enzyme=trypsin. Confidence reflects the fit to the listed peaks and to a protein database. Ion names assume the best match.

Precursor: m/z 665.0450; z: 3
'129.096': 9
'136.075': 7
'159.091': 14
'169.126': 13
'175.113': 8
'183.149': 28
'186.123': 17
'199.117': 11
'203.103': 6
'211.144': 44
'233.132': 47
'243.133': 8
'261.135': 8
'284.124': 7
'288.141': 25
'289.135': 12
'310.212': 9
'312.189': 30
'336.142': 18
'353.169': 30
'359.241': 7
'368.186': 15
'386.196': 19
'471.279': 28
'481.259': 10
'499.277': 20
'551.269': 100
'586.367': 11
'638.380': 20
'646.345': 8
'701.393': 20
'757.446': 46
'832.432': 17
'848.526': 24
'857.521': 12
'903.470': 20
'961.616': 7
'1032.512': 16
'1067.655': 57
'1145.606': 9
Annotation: 359.241 (y3 +AIR), 586.367 (y5 +QV), 701.393 (y6 +D), 832.432 (y7 +M), 903.470 (y8 +A), 1032.512 (y9 +E), 1145.606 (y10 +L), 638.380 (b6), 848.526 (b8 +PI), 961.616 (b9 +L), 211.144 (b4-17^2), 310.212 (PLV internal)
Rank 1: KPLVAEPILEAMDQVAIR, 90%
Calculated mass: 1992.1078 Da | Intensity explained: 25% | Cleavages seen: 8 of 17 | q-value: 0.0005